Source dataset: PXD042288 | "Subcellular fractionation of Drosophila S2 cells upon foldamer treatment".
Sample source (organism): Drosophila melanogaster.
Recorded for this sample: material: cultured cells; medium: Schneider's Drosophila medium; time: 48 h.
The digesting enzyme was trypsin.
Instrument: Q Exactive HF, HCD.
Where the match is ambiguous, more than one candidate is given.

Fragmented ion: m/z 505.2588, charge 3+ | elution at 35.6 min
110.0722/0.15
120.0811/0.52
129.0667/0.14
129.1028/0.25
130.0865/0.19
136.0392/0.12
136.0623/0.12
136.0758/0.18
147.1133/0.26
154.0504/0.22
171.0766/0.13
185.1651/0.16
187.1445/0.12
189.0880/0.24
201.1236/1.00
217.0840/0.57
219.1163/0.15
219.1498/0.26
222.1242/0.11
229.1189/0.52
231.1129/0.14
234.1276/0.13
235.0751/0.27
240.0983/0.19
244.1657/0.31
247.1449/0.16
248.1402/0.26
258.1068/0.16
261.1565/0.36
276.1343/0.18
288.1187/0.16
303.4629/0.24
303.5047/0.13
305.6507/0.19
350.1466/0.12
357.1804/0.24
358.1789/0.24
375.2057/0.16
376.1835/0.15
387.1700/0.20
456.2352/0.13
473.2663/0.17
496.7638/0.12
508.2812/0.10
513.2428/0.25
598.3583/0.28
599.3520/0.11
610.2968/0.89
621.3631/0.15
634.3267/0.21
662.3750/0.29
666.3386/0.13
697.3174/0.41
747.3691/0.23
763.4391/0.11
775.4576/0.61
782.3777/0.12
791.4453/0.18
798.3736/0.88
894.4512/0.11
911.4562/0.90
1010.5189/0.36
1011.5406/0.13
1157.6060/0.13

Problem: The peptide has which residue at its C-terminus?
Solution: Lysine [K].

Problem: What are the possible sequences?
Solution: VEQFVLTSPHDNK
Estimated confidence: firm

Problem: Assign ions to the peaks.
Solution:
110.0722,imm H
120.0811,imm F
129.1028,y1-H2O+
130.0865,y1-NH3+
147.1133,y1+
171.0766,int(TS-H2O)
189.0880,int(TS)
201.1236,a2+
219.1498,int(FV-CO)
229.1189,b2+
240.0983,int(EQ-H2O)
247.1449,int(FV)
248.1402,int(QF-CO)
258.1068,int(EQ)
261.1565,y2+
276.1343,int(QF)
305.6507,y5++
350.1466,int(PHD)
357.1804,b3+
358.1789,y3-H2O+
375.2057,int(QFV)
376.1835,y3+
456.2352,y8++
496.7638,y9-H2O++
513.2428,y4+
610.2968,y5+
634.3267,y11-H2O++
697.3174,y6+
798.3736,y7+
911.4562,y8+
1010.5189,y9+
1157.6060,y10+

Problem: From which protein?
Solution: serine--tRNA ligase (SerRS, Q9VQL1), residues 325 to 337.